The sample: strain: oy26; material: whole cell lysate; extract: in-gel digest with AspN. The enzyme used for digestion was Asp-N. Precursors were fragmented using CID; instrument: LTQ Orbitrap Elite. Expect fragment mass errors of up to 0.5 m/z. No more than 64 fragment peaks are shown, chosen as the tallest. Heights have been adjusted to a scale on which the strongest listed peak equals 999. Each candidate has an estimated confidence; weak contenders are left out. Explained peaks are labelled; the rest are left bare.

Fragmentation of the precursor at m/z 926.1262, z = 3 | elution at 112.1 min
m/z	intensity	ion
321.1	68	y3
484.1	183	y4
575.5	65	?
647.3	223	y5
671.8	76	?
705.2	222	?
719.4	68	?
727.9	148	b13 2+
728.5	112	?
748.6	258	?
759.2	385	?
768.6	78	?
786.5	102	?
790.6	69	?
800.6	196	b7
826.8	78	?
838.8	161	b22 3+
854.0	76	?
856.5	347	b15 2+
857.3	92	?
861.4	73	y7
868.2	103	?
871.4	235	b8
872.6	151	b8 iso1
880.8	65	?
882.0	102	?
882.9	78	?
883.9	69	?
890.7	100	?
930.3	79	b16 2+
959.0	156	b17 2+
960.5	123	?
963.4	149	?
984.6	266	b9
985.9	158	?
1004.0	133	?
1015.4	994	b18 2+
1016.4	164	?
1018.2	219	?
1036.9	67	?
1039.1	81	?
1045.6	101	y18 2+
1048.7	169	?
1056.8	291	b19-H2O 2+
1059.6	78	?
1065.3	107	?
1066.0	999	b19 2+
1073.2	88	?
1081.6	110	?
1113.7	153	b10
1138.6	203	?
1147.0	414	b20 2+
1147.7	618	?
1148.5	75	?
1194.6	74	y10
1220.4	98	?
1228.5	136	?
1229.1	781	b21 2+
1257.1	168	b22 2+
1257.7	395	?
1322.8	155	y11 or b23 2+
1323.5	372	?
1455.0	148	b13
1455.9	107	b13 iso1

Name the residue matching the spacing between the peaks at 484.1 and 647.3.
The gap comes to 163.2. The residue that fits is tyrosine (Y), residue mass 163.1.

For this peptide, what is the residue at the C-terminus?
N, asparagine.

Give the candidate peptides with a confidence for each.
DSRTQVLALENNIKEFGLTYYGMN
Reliability: 0.99
Close rivals: -

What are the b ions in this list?
b7, b8, b9, b10, b13, b15, b16, b17, b18, b19, b20, b21 and b22.

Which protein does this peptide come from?
3-isopropylmalate dehydratase (leu2, O14289), residues 90 to 113.